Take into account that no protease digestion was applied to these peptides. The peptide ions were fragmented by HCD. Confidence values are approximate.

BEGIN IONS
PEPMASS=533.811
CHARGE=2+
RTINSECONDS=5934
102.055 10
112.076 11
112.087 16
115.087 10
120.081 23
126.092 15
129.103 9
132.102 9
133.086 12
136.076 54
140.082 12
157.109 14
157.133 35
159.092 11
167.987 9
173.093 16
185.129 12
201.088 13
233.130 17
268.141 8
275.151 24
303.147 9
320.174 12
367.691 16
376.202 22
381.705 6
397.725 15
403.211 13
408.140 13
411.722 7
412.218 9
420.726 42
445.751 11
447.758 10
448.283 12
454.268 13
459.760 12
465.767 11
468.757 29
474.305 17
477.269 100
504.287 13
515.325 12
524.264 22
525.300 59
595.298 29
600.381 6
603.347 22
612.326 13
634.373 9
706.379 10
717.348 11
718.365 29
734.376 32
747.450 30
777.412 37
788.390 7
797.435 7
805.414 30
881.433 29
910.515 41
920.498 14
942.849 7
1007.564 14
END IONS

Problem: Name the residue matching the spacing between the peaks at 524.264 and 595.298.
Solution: The step is 71.034; alanine (A) has residue mass 71.037 and matches it.

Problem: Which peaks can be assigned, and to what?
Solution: 112.087 -> imm. R-NH3 | 120.081 -> imm. F | 132.102 -> y1 | 136.076 -> imm. Y | 303.147 -> b2-NH3 | 320.174 -> b2 | 367.691 -> b6-NH3^2 | 376.202 -> b6^2 | 403.211 -> b7-NH3^2 | 411.722 -> b7^2 | 524.264 -> b4 | 525.300 -> prec-NH3^2 | 595.298 -> b5 | 600.381 -> y6 | 734.376 -> b6-NH3 | 747.450 -> y7 | 805.414 -> b7-NH3 | 910.515 -> y8

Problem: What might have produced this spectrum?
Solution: RYFGARAIL
Match confidence: very high, 99%
Alternatives: none

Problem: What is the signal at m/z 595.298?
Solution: That's b5 at m/z 595.298, in other words the first 5 residues (RYFGA), charge 1+.